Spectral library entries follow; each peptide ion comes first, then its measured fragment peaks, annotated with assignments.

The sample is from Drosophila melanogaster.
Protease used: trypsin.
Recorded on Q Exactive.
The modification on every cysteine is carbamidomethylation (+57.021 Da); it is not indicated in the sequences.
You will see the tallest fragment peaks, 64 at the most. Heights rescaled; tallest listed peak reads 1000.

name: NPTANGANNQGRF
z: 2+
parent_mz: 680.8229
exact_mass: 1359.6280
data:
  - mz: 101.0716
    y: 83
    label: "immonium Q"
  - mz: 110.0717
    y: 106
  - mz: 129.1025
    y: 1000
  - mz: 130.0865
    y: 123
  - mz: 143.1181
    y: 214
  - mz: 145.0979
    y: 60
  - mz: 147.1130
    y: 250
  - mz: 171.1128
    y: 112
  - mz: 175.1197
    y: 82
  - mz: 184.1087
    y: 121
    label: "a2"
  - mz: 195.0763
    y: 119
    label: "b2-NH3"
  - mz: 199.1085
    y: 63
  - mz: 212.1030
    y: 350
    label: "b2"
  - mz: 240.1356
    y: 81
  - mz: 251.1144
    y: 67
  - mz: 257.1602
    y: 113
  - mz: 258.1450
    y: 211
  - mz: 275.1711
    y: 169
  - mz: 277.1304
    y: 61
  - mz: 279.0976
    y: 134
  - mz: 295.1404
    y: 168
    label: "b3-H2O"
  - mz: 296.1237
    y: 107
    label: "b3-NH3"
  - mz: 348.1674
    y: 108
  - mz: 366.1770
    y: 108
    label: "b4-H2O"
  - mz: 379.2084
    y: 166
    label: "y3"
  - mz: 384.1895
    y: 67
    label: "b4"
  - mz: 386.2060
    y: 79
  - mz: 414.2362
    y: 194
  - mz: 507.2701
    y: 80
    label: "y4"
  - mz: 566.2723
    y: 63
    label: "y11-H2O 2+"
  - mz: 587.2947
    y: 64
  - mz: 587.7943
    y: 81
  - mz: 590.2922
    y: 115
  - mz: 596.3036
    y: 489
  - mz: 615.2872
    y: 131
    label: "y12-NH3 2+"
  - mz: 621.3123
    y: 95
    label: "y5"
  - mz: 623.7998
    y: 260
    label: "y12 2+"
  - mz: 648.8671
    y: 389
  - mz: 652.8458
    y: 70
  - mz: 663.3024
    y: 80
  - mz: 663.8088
    y: 107
  - mz: 671.8271
    y: 72
  - mz: 672.3536
    y: 159
  - mz: 719.3376
    y: 87
  - mz: 735.3537
    y: 239
    label: "y6"
  - mz: 788.3876
    y: 60
  - mz: 806.3903
    y: 121
    label: "y7"
  - mz: 820.3830
    y: 260
  - mz: 863.4115
    y: 398
    label: "y8"
  - mz: 917.4227
    y: 89
  - mz: 948.4878
    y: 206
  - mz: 958.4963
    y: 61
  - mz: 960.4283
    y: 64
    label: "y9-NH3"
  - mz: 977.4562
    y: 599
    label: "y9"
  - mz: 1031.4681
    y: 84
    label: "y10-NH3"
  - mz: 1045.4955
    y: 84
  - mz: 1048.4938
    y: 582
    label: "y10"
  - mz: 1063.5065
    y: 451
  - mz: 1087.5402
    y: 245
  - mz: 1089.4800
    y: 60
  - mz: 1149.5408
    y: 257
    label: "y11"
  - mz: 1150.5262
    y: 97
  - mz: 1191.5941
    y: 129
  - mz: 1215.6091
    y: 107
Confidence: 0.99

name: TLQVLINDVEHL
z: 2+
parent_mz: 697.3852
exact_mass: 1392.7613
data:
  - mz: 101.0715
    y: 629
    label: "immonium Q"
  - mz: 102.0554
    y: 29
    label: "immonium E"
  - mz: 110.0717
    y: 301
    label: "immonium H"
  - mz: 120.0811
    y: 251
  - mz: 121.0649
    y: 31
  - mz: 129.1024
    y: 162
  - mz: 133.0863
    y: 234
  - mz: 136.0759
    y: 146
  - mz: 147.1133
    y: 57
  - mz: 159.0921
    y: 85
  - mz: 177.1117
    y: 92
  - mz: 183.1131
    y: 78
  - mz: 185.1649
    y: 32
    label: "int. VL-CO"
  - mz: 187.1444
    y: 1000
    label: "a2"
  - mz: 197.1285
    y: 57
    label: "b2-H2O"
  - mz: 199.1808
    y: 53
    label: "int. LI-CO"
  - mz: 200.1397
    y: 237
    label: "int. QV-CO"
  - mz: 201.1230
    y: 52
    label: "int. VE-CO"
  - mz: 210.1241
    y: 31
  - mz: 213.1602
    y: 30
    label: "int. VL"
  - mz: 215.1394
    y: 419
    label: "b2"
  - mz: 227.1758
    y: 46
    label: "int. LI"
  - mz: 228.1341
    y: 196
    label: "int. QV"
  - mz: 229.1178
    y: 32
    label: "int. VE"
  - mz: 242.1500
    y: 117
    label: "int. LQ"
  - mz: 251.1502
    y: 55
    label: "y2-H2O"
  - mz: 267.1089
    y: 71
    label: "int. EH"
  - mz: 269.1611
    y: 479
    label: "y2"
  - mz: 305.1055
    y: 29
  - mz: 324.1922
    y: 85
  - mz: 341.2188
    y: 93
    label: "int. LQV"
  - mz: 343.1613
    y: 34
    label: "int. IND"
  - mz: 343.1978
    y: 593
    label: "b3"
  - mz: 357.2793
    y: 163
  - mz: 380.1927
    y: 83
    label: "y3-H2O"
  - mz: 398.2049
    y: 229
    label: "y3"
  - mz: 409.2827
    y: 31
  - mz: 442.2699
    y: 202
    label: "b4"
  - mz: 458.1873
    y: 56
    label: "int. NDVE"
  - mz: 470.2331
    y: 51
  - mz: 497.2711
    y: 78
    label: "y4"
  - mz: 515.7727
    y: 50
  - mz: 555.3455
    y: 29
    label: "b5"
  - mz: 571.2724
    y: 31
  - mz: 581.3178
    y: 216
    label: "y10-H2O 2+"
  - mz: 583.1945
    y: 127
  - mz: 595.2488
    y: 74
  - mz: 612.3005
    y: 105
    label: "y5"
  - mz: 684.3528
    y: 53
  - mz: 708.3339
    y: 127
    label: "y6-H2O"
  - mz: 709.3242
    y: 68
  - mz: 726.3422
    y: 475
    label: "y6"
  - mz: 821.4131
    y: 160
    label: "y7-H2O"
  - mz: 839.4284
    y: 474
    label: "y7"
  - mz: 850.3864
    y: 29
  - mz: 920.4747
    y: 85
  - mz: 934.4858
    y: 73
  - mz: 952.5116
    y: 610
    label: "y8"
  - mz: 1051.5801
    y: 438
    label: "y9"
  - mz: 1161.6233
    y: 29
    label: "y10-H2O"
  - mz: 1162.6134
    y: 175
    label: "y10-NH3"
  - mz: 1163.5930
    y: 50
  - mz: 1179.6464
    y: 107
    label: "y10"
  - mz: 1180.6287
    y: 47
Confidence: 0.90

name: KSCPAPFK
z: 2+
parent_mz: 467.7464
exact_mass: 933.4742
data:
  - mz: 70.0659
    y: 269
    label: "immonium P"
  - mz: 72.0815
    y: 45
  - mz: 75.0560
    y: 115
  - mz: 84.0814
    y: 1000
    label: "immonium K-NH3"
  - mz: 86.0970
    y: 47
  - mz: 101.0715
    y: 47
  - mz: 101.1078
    y: 80
    label: "a1"
  - mz: 102.0555
    y: 29
  - mz: 105.0662
    y: 26
  - mz: 110.0717
    y: 37
  - mz: 120.0810
    y: 33
    label: "immonium F"
  - mz: 127.0505
    y: 31
  - mz: 129.1025
    y: 691
    label: "y1-H2O"
  - mz: 130.0864
    y: 210
    label: "y1-NH3"
  - mz: 133.0431
    y: 30
    label: "immonium C(cam)"
  - mz: 147.1130
    y: 331
    label: "y1"
  - mz: 169.0970
    y: 23
    label: "int. PA"
  - mz: 171.1129
    y: 28
  - mz: 190.0648
    y: 46
  - mz: 198.1241
    y: 30
    label: "b2-H2O"
  - mz: 199.1078
    y: 25
    label: "b2-NH3"
  - mz: 201.0332
    y: 56
  - mz: 204.1345
    y: 31
  - mz: 216.1346
    y: 34
    label: "b2"
  - mz: 217.1338
    y: 62
    label: "int. PF-CO"
  - mz: 218.0596
    y: 88
  - mz: 244.1113
    y: 23
  - mz: 245.1290
    y: 58
    label: "int. PF"
  - mz: 248.0702
    y: 61
    label: "int. SC"
  - mz: 256.0937
    y: 31
  - mz: 272.6312
    y: 63
    label: "b5 2+"
  - mz: 276.1696
    y: 20
    label: "y2-H2O"
  - mz: 291.1666
    y: 114
  - mz: 294.1816
    y: 105
    label: "y2"
  - mz: 321.1578
    y: 22
    label: "b6 2+"
  - mz: 328.1876
    y: 25
  - mz: 329.1278
    y: 50
    label: "int. CPA"
  - mz: 341.1282
    y: 27
  - mz: 347.1020
    y: 35
  - mz: 359.1363
    y: 29
    label: "b3-NH3"
  - mz: 373.2235
    y: 44
    label: "y3-H2O"
  - mz: 376.1642
    y: 45
    label: "b3"
  - mz: 390.2351
    y: 81
  - mz: 391.2345
    y: 421
    label: "y3"
  - mz: 413.2190
    y: 35
    label: "int. PAPF"
  - mz: 416.1599
    y: 42
    label: "int. SCPA"
  - mz: 458.7402
    y: 52
    label: "p-H2O 2+"
  - mz: 459.2327
    y: 145
    label: "p-NH3 2+"
  - mz: 462.2715
    y: 54
    label: "y4"
  - mz: 489.3036
    y: 75
  - mz: 516.2625
    y: 20
    label: "a5"
  - mz: 526.2455
    y: 28
    label: "b5-H2O"
  - mz: 527.2296
    y: 56
    label: "b5-NH3"
  - mz: 544.2554
    y: 205
    label: "b5"
  - mz: 559.3250
    y: 250
    label: "y5"
  - mz: 588.3712
    y: 62
  - mz: 699.4033
    y: 21
  - mz: 702.3278
    y: 29
    label: "y6-NH3"
  - mz: 717.4147
    y: 101
  - mz: 719.3561
    y: 112
    label: "y6"
  - mz: 760.3805
    y: 34
    label: "a7"
  - mz: 788.3759
    y: 66
    label: "b7"
  - mz: 806.3876
    y: 290
    label: "y7"
  - mz: 816.3727
    y: 22
Confidence: 0.99